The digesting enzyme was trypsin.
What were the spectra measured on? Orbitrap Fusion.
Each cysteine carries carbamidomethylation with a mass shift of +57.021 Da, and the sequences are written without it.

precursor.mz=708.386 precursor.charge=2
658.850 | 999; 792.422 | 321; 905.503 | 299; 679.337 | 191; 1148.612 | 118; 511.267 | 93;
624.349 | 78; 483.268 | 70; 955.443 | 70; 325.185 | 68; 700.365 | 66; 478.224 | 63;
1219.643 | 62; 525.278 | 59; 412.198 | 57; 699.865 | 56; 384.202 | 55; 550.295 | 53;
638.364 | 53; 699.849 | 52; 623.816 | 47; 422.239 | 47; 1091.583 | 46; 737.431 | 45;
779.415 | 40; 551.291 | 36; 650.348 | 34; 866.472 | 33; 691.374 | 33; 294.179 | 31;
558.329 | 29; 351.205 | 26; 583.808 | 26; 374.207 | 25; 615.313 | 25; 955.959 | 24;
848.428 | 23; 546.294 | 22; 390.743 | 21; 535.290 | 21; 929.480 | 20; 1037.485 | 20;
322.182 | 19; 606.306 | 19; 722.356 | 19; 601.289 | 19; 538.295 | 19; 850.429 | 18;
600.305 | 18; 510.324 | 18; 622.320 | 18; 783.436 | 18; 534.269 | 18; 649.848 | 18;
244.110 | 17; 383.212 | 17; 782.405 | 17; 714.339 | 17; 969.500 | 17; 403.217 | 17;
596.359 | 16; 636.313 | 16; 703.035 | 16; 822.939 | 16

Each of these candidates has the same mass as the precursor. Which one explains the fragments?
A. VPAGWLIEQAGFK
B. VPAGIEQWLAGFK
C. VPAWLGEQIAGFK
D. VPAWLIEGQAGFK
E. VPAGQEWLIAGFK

Best fit: A

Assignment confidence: 0.99
Assigned peaks: 294.179 y2 | 325.185 b4 | 351.205 y3 | 412.198 internal-PAGW | 422.239 y4 | 483.268 a5 | 511.267 b5 | 525.278 internal-PAGWL | 546.294 y9²⁺ | 550.295 y5 | 624.349 b6 | 638.364 internal-PAGWLI | 649.848 y12-H2O²⁺ | 658.850 y12²⁺ | 679.337 y6 | 699.865 prec-NH3²⁺ | 700.365 prec-NH3²⁺ M+1 | 737.431 b7 | 792.422 y7 | 866.472 b8 | 905.503 y8 | 1091.583 y9 | 1148.612 y10 | 1219.643 y11